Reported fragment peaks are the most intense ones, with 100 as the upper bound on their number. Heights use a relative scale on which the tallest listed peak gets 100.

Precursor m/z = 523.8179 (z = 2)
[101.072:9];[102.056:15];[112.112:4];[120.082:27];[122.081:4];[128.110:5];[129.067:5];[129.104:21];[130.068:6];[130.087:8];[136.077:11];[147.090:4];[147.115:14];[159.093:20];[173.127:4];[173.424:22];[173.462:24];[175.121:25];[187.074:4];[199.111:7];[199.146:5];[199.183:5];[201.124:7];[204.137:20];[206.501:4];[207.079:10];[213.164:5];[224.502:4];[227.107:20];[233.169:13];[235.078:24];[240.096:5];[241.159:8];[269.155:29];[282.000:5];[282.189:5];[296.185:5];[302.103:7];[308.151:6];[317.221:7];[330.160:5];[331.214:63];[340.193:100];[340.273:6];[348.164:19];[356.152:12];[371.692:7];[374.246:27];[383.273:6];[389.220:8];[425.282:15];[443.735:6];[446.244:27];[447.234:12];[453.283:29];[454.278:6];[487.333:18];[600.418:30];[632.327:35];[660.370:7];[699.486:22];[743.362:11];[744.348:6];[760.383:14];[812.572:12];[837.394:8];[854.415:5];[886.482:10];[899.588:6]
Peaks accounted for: y1 (147.115) | y2 (204.137) | y3 (317.221) | y4 (374.246) | y5 (487.333) | y6 (600.418) | y7 (699.486) | y8 (812.572) | b2 (235.078) | b3 (348.164) | b4 (447.234) | y1-H2O (129.104) | y1-NH3 (130.087) | VLIG internal (383.273)
Plausible peptides: {"M[+15.9949]SLVLIGLGK": 0.99}
PTMs: oxidation on M1; Molecular formula: C47H87N11O13S; Calculated mass: 1045.6206 Da; Bond coverage: 8 of 9; Source protein: Histidine ammonia-lyase 1 (hutH1, Q8RFC2); Residues: 157-166; Protein's organism: Fusobacterium nucleatum; Measured neutral mass: 1045.621 Da; Specificity: one end was not made by the enzyme

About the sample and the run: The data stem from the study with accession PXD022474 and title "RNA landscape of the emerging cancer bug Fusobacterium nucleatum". Origin (species): Fusobacterium nucleatum subsp. nucleatum ATCC 23726. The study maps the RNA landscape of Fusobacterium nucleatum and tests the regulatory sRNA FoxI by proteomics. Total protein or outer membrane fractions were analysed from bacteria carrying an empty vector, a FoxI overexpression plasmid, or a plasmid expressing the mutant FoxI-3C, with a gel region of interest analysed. Experimental condition: strain: ATCC 23726. Enzymatic digestion was performed using trypsin. The measurements used Orbitrap Fusion as the mass spectrometer and HCD for fragmentation.